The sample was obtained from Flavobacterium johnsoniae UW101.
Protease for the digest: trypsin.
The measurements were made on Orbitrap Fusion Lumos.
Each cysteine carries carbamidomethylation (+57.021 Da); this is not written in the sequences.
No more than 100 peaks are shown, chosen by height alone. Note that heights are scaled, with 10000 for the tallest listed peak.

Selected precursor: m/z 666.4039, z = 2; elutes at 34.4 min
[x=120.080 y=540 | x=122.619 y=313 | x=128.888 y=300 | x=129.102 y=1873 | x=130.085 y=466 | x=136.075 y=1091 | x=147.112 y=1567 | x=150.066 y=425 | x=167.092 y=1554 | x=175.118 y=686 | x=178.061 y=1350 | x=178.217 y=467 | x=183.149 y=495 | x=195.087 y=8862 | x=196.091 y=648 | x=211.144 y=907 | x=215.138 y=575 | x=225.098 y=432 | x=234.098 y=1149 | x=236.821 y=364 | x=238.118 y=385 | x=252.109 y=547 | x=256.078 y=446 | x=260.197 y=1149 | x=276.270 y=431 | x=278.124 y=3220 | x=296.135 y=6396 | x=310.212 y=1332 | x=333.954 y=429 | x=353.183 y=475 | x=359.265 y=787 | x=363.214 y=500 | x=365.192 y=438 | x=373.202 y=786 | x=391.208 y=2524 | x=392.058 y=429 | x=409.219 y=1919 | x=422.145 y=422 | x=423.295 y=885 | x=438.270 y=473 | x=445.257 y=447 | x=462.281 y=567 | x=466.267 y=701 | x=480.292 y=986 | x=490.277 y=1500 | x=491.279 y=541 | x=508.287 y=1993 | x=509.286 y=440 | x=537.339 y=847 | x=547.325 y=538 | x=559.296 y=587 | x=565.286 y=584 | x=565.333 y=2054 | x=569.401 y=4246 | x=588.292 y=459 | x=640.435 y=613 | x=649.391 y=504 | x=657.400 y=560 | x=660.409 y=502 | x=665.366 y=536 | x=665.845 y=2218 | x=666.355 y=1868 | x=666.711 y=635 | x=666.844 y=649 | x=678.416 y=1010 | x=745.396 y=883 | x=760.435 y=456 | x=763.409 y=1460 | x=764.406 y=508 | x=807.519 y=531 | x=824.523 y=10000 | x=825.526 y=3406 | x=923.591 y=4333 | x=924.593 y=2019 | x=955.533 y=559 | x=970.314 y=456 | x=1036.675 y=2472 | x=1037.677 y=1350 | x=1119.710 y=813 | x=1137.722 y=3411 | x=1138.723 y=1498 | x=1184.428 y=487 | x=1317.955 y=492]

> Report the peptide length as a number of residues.
Peptide length = 13 residues.

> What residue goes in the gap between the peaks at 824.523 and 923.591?
Between the peaks lies a gap of 99.068, matching valine (V), for which the residue mass is 99.068.

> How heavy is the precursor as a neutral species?
The calculation (m/z − 1.00728) × 2 returns 1330.793 Da.

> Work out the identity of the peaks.
129.10: y1-18
130.09: y1-17
147.11: y1
167.09: a2
183.15: int. PI-28
195.09: b2
196.09: b2 isotope
211.14: int. PI
215.14: int. TI
260.20: y2
278.12: b3-18
296.14: b3
310.21: int. IVP
353.18: int. PSAP
359.27: y3
373.20: b8-18(2+)
391.21: b4-18
409.22: b4
423.30: int. PIVL
466.27: int. PSAPI
480.29: a5
490.28: b5-18
491.28: b5-18 isotope
508.29: b5
509.29: b5 isotope
565.33: int. PSAPIV
569.40: y5
640.44: y6
657.40: parent-18(2+)
745.40: b8-18
763.41: b8
764.41: b8 isotope
824.52: y8
825.53: y8 isotope
923.59: y9
924.59: y9 isotope
955.53: b10-18
1036.68: y10
1037.68: y10 isotope
1119.71: y11-18
1137.72: y11
1138.72: y11 isotope

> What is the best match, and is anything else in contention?
GHTIVPSAPIVLK, probability 0.99

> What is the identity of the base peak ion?
The signal at m/z 824.523 is annotated y8: the last 8 residues (PSAPIVLK), charge 1+.

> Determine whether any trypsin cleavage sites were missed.
No missed cleavages.

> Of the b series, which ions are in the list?
b2, b3, b4, b5 and b8.